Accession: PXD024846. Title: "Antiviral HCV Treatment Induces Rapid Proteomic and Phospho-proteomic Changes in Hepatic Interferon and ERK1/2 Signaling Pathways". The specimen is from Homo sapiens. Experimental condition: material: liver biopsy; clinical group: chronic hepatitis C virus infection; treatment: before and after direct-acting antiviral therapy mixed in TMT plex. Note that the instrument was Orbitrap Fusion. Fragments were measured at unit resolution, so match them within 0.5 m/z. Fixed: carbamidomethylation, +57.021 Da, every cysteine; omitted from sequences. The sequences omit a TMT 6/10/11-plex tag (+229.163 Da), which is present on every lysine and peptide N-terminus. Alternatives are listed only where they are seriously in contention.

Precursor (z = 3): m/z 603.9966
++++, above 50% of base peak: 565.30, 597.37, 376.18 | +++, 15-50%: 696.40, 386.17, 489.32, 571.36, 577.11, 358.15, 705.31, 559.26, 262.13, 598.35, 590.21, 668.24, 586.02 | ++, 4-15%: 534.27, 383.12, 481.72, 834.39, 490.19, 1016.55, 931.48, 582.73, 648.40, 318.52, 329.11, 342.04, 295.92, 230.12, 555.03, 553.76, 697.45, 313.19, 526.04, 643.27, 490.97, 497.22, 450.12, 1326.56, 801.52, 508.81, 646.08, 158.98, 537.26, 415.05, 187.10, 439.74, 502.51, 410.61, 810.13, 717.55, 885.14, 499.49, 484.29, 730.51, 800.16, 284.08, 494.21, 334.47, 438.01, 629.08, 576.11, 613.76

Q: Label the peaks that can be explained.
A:
295.92 → y3^2
358.15 → a2 or y1-18
376.18 → y1
386.17 → b2
439.74 → b7-98^2
489.32 → y2
490.19 → y2+i
508.81 → y7-98^2
571.36 → precursor-98^3
590.21 → y3
597.37 → b4
598.35 → b4+i
696.40 → b5
697.45 → b5+i
705.31 → y4
834.39 → y5
1016.55 → y7-98

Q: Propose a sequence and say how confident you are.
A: GVPNVIS(+79.97)EDTLK [near certain]

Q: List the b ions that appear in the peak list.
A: b2, b4 and b5.

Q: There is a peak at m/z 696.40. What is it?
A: The peak at m/z 696.40 comes from b5, that is, the first 5 residues (GVPNV), charge 1+.

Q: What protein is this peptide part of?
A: FHF complex subunit HOOK interacting protein 2A (FHIP2A, Q5W0V3), residues 184 to 195.